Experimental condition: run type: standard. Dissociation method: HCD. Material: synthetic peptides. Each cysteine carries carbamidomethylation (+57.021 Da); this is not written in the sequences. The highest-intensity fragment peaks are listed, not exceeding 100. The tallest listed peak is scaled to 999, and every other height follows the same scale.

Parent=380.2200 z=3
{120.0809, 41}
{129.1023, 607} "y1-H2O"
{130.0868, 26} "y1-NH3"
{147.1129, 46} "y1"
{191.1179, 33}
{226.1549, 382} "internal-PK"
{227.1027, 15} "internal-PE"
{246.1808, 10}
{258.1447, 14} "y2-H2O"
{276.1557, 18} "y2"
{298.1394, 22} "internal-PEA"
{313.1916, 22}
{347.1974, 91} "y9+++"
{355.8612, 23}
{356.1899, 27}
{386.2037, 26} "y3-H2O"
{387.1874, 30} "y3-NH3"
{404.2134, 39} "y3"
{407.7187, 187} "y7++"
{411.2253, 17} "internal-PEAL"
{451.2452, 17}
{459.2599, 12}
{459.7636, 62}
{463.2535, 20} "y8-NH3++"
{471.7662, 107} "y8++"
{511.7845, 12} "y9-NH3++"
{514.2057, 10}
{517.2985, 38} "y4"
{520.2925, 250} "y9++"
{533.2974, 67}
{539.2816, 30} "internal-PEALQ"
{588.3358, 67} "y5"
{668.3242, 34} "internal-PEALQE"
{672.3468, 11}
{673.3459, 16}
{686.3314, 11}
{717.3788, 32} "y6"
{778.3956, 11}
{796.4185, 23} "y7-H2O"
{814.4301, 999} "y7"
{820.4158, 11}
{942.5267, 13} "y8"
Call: VPKPEALQEK
Probability correct: 99%
Formula: C51H87N13O16; Intensity explained: 89%; Bond coverage: 9 of 9; Neutral mass: 1137.638 Da; Order taken from the database: none